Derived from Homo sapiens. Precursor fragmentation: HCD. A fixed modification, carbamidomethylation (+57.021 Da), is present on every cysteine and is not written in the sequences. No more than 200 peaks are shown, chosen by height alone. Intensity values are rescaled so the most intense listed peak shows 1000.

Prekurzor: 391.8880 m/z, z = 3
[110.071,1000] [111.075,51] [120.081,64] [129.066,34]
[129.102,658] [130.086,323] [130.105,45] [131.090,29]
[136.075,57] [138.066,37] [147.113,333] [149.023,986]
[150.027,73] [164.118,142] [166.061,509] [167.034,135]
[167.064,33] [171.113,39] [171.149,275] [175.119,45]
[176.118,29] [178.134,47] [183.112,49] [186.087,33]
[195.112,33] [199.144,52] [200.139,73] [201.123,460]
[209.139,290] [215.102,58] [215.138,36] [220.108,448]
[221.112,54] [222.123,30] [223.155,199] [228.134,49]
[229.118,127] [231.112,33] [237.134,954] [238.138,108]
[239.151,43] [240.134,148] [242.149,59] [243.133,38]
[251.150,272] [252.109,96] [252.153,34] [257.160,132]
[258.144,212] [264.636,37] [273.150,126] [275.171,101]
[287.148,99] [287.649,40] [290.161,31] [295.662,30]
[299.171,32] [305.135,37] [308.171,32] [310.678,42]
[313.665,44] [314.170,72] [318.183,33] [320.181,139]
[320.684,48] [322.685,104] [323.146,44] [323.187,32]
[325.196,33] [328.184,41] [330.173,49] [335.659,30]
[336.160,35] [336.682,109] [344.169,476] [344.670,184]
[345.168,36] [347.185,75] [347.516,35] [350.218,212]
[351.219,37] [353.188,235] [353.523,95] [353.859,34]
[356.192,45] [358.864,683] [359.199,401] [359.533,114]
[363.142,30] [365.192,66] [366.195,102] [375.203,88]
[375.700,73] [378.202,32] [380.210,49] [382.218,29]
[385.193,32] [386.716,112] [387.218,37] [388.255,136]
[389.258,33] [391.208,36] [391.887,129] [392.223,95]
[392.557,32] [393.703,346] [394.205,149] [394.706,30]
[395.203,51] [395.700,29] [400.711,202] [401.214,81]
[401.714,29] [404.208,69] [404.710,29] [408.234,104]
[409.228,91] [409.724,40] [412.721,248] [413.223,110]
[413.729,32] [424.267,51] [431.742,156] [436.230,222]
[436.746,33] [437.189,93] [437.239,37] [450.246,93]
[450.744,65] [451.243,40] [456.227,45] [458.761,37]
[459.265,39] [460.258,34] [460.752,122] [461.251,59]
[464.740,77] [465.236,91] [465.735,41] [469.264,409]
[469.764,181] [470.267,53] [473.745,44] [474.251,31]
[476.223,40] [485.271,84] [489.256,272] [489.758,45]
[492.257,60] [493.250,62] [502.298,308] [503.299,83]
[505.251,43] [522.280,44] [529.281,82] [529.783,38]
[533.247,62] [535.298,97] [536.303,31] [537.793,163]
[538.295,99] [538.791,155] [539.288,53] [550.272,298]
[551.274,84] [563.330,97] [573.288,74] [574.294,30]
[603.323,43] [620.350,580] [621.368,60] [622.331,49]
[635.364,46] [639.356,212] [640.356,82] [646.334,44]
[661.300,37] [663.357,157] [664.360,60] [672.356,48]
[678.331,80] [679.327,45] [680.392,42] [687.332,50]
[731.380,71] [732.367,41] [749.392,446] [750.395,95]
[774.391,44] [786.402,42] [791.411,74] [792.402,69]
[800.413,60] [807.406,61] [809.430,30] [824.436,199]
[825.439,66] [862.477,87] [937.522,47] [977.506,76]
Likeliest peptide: VHLGQHNLQK
Est. probability: 99%
Next best: nothing close
Chemical formula: C51H84N18O14
Calculated mass: 1172.6414 Da
Precursor mass error: +0.6 ppm
Backbone bonds with an ion: 8 of 9
Neutral mass: 1172.642 Da
Stretches of unproven order: G4-Q5
What each peak is:
| m/z | ion |
|---|---|
| 147.113 | y1 |
| 275.171 | y2 |
| 388.255 | y3 |
| 502.298 | y4 |
| 639.356 | y5 |
| 320.181 | y5^2+ |
| 824.436 | y7 |
| 412.721 | y7^2+ |
| 937.522 | y8 |
| 469.264 | y8^2+ |
| 537.793 | y9^2+ |
| 358.864 | y9^3+ |
| 237.134 | b2 |
| 350.218 | b3 |
| 535.298 | b5 |
| 672.356 | b6 |
| 336.682 | b6^2+ |
| 786.402 | b7 |
| 393.703 | b7^2+ |
| 450.246 | b8^2+ |
| 129.102 | y1-18 |
| 130.086 | y1-17 |
| 257.160 | y2-18 |
| 258.144 | y2-17 |
| 485.271 | y4-17 |
| 622.331 | y5-17 |
| 807.406 | y7-17 |
| 404.208 | y7-17^2+ |
| 460.752 | y8-17^2+ |
| 529.281 | y9-17^2+ |
| 385.193 | b7-17^2+ |
| 209.139 | a2 |
| 391.887 | parent^3+ |
| 299.171 | int. LGQ |
| 308.171 | int. HLG |
| 323.146 | int. GQH |
| 356.192 | int. NLQ |
| 365.192 | int. HNL |
| 436.230 | int. HLGQ |
| 437.189 | int. GQHN |
| 493.250 | int. QHNL |
| 110.071 | imm H |
| 111.075 | imm H 13C |
| 130.105 | y1-18 13C |
| 131.090 | y1-17 13C |
| 238.138 | b2 13C |
| 320.684 | y5^2+ 13C |
| 351.219 | b3 13C |
| 359.199 | y9^3+ 13C |
| 359.533 | y9^3+ 13C2 |
| 389.258 | y3 13C |
| 392.223 | parent^3+ 13C |
| 392.557 | parent^3+ 13C2 |
| 394.205 | b7^2+ 13C |
| 394.706 | b7^2+ 13C2 |
| 404.710 | y7-17^2+ 13C |
| 413.223 | y7^2+ 13C |
| 450.744 | b8^2+ 13C |
| 451.243 | b8^2+ 13C2 |
| 461.251 | y8-17^2+ 13C |
| 469.764 | y8^2+ 13C |
| 470.267 | y8^2+ 13C2 |
| 503.299 | y4 13C |
| 529.783 | y9-17^2+ 13C |
| 536.303 | b5 13C |
| 538.295 | y9^2+ 13C |
| 640.356 | y5 13C |
| 825.439 | y7 13C |